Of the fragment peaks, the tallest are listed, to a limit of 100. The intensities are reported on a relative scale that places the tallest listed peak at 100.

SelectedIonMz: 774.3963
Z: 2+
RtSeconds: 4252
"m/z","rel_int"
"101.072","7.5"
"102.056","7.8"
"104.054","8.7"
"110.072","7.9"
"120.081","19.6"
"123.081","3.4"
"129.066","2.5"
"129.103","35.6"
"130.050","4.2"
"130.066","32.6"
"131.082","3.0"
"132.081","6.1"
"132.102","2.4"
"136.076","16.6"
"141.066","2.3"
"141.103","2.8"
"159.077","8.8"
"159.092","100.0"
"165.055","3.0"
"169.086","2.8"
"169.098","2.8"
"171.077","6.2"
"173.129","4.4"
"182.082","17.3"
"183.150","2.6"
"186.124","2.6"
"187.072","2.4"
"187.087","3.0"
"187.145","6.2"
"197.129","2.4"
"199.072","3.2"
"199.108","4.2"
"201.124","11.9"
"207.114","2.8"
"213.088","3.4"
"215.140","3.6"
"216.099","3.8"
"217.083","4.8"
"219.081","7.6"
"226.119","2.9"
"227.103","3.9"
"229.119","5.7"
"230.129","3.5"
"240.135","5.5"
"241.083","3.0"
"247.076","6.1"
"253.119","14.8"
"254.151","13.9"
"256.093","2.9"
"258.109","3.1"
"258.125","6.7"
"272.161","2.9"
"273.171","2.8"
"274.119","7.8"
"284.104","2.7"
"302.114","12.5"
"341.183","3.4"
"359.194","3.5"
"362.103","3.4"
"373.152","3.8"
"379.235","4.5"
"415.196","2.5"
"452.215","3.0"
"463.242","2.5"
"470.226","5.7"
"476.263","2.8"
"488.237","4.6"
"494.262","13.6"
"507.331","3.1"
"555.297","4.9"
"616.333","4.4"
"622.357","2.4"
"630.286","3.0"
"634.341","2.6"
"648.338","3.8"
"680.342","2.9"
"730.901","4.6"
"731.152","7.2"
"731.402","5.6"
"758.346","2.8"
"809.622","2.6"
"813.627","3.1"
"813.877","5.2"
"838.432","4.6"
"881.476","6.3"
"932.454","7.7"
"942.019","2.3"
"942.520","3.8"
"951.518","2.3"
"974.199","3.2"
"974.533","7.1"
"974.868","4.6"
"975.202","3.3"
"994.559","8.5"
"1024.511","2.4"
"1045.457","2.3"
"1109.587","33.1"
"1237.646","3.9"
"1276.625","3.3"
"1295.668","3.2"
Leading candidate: ASLSEKPPAIDWAY (99%)
Mods: none | Calculated mass: 1546.7668 Da | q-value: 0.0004 | Protein match: ATP synthase peripheral stalk subunit d, mitochondrial (Atp5pd, Q9DCX2) | Position in protein: 43-56 | Protein's organism: Mus musculus | Measured neutral mass: 1546.778 Da
Matched peaks:
* 182.082 = y1
* 253.119 = y2
* 932.454 = y8
* 1276.625 = y11
* 159.077 = b2
* 272.161 = b3
* 359.194 = b4
* 488.237 = b5
* 616.333 = b6
* 881.476 = b9
* 994.559 = b10
* 1109.587 = b11
* 555.297 = b11(2+)
* 1295.668 = b12
* 648.338 = b12(2+)
* 141.066 = b2-H2O
* 254.151 = b3-H2O
* 341.183 = b4-H2O
* 470.226 = b5-H2O
* 131.082 = a2
* 373.152 = DWA internal
* 379.235 = PPAI internal
* 415.196 = IDW internal
* 494.262 = PPAID internal
* 680.342 = PPAIDW internal
* 102.056 = imm E
* 136.076 = imm Y
* 159.092 = imm W

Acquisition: Species: Mus musculus. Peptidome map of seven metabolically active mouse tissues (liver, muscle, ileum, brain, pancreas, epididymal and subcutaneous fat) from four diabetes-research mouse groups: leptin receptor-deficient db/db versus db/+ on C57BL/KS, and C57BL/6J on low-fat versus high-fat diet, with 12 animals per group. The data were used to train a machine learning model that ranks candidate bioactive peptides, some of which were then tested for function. Sample conditions: material: brain; strain: C57BL/KS; genotype: Lepr db/+; health: lean control; time: age 15 weeks. No protease was added before measurement. Dissociation method: HCD.